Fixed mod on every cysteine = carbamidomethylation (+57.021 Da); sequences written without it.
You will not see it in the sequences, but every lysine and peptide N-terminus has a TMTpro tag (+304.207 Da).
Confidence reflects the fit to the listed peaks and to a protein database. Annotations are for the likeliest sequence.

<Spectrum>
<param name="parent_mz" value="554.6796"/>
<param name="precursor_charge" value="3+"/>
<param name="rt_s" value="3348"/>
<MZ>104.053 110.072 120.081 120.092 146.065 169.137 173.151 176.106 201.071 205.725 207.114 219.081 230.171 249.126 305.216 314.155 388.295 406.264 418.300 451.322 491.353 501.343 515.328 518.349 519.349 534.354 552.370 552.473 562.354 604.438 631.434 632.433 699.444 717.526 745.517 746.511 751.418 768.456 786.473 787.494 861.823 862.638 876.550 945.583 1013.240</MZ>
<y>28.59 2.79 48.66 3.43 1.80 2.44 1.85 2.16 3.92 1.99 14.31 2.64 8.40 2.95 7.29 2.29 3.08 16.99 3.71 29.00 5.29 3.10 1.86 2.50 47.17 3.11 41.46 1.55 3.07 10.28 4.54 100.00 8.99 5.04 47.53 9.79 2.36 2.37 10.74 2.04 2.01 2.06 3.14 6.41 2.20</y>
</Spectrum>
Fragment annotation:
451.322,y1 +K
552.370,y2 +T
699.444,y3 +F
786.473,y4 +S
406.264,b1 +T
519.349,b2 +L
632.433,b3 +L
745.517,b4 +L
534.354,y2-H2O
768.456,y4-H2O
501.343,b2-H2O
945.583,b6-H2O
491.353,a2
604.438,a3
717.526,a4
201.071,int MS-H2O
219.081,int MS
249.126,int FT
104.053,imm M
120.081,imm F
305.216,whole tag
Possible sequences:
#1 TLLLMSFTK, 0.99
Modifications: only the fixed ones | Calculated mass: 1661.0083 Da | Species: Mus musculus | Residues the ladder does not order: none

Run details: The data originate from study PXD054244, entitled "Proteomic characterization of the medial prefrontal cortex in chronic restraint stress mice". The sample was taken from Mus musculus. Enzyme used for proteolysis: trypsin. Recorded on Orbitrap Fusion Lumos.